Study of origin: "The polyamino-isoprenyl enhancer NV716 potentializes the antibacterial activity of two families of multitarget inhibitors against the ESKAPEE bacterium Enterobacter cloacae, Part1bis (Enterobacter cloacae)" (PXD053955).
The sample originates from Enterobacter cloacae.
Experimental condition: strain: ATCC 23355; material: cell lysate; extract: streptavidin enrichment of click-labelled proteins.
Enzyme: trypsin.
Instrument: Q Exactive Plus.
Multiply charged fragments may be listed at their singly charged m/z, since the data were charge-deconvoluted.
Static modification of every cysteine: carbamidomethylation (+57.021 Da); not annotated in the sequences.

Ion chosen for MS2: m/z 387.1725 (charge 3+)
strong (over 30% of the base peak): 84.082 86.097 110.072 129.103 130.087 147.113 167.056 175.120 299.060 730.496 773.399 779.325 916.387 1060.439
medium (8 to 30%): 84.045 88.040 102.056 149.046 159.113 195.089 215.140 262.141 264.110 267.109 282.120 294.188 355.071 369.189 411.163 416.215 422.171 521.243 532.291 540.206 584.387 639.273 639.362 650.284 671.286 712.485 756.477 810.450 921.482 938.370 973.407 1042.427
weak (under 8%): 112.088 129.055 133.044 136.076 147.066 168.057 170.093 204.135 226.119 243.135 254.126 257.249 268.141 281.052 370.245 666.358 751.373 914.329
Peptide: VSGHEEVCDK
ID confidence: 99%
Modified residues: only the fixed ones
Chemical formula: C46H74N14O19S
Precursor error: -1.6 ppm
Matched intensity: 52%
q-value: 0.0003
Neutral mass: 1158.496 Da
Marked peaks:
147.113	y1
262.141	y2
422.171	y3
521.243	y4
650.284	y5
779.325	y6
916.387	y7
973.407	y8
1060.439	y9
639.273	b6
129.103	y1-H2O
130.087	y1-NH3
1042.427	y9-H2O
226.119	b3-H2O
159.113	a2
264.110	int. SGH-H2O
282.120	int. SGH
411.163	int. SGHE
84.045	Imm-E-H2O
84.082	Imm-K-NH3
88.040	Imm-D
102.056	Imm-E
110.072	Imm-H
133.044	Imm-C(cam)